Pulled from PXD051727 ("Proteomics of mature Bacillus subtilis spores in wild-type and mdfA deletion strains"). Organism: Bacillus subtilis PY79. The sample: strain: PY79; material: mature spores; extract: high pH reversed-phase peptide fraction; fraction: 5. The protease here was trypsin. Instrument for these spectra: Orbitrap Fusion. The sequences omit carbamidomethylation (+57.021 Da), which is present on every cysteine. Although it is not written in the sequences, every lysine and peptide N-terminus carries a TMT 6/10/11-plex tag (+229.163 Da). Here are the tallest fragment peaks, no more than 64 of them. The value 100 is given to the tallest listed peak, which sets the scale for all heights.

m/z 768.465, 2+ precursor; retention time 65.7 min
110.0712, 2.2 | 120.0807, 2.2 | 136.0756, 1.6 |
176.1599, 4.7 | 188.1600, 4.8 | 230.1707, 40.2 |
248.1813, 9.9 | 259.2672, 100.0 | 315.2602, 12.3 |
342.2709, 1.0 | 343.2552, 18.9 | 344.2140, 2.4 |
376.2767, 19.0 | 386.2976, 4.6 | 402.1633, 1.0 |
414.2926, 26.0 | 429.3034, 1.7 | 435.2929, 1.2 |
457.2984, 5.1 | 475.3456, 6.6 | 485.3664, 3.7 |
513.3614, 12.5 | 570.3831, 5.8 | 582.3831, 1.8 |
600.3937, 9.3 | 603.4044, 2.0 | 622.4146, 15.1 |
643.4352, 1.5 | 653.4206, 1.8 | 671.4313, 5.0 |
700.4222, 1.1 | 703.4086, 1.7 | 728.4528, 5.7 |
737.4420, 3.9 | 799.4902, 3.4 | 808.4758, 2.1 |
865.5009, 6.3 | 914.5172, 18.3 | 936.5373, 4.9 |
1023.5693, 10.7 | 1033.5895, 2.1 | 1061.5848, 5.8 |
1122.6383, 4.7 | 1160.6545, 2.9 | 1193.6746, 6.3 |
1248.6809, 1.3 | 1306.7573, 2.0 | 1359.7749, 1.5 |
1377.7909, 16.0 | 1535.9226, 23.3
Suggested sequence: LAVSAGADFVK (99%)
Backbone bonds with an ion: 10 of 10
Source protein: Deoxyribose-phosphate aldolase (deoC, P39121)
Protein positions: 142-152
Taxon: Bacillus subtilis
Neutral mass: 1534.915 Da
Fragment matches: 120.08 (immonium F); 230.17 (tag ion); 315.26 (a1); 343.26 (b1); 376.28 (y1); 386.30 (a2); 414.29 (b2); 475.35 (y2); 485.37 (a3); 513.36 (b3); 582.38 (b4-H2O); 600.39 (b4); 622.41 (y3); 643.44 (a5); 653.42 (b5-H2O); 671.43 (b5); 728.45 (b6); 737.44 (y4); 799.49 (b7); 808.48 (y5); 865.50 (y6); 914.52 (b8); 936.54 (y7); 1023.57 (y8); 1033.59 (a9); 1061.58 (b9); 1122.64 (y9); 1160.65 (b10); 1193.67 (y10); 1535.92 (p)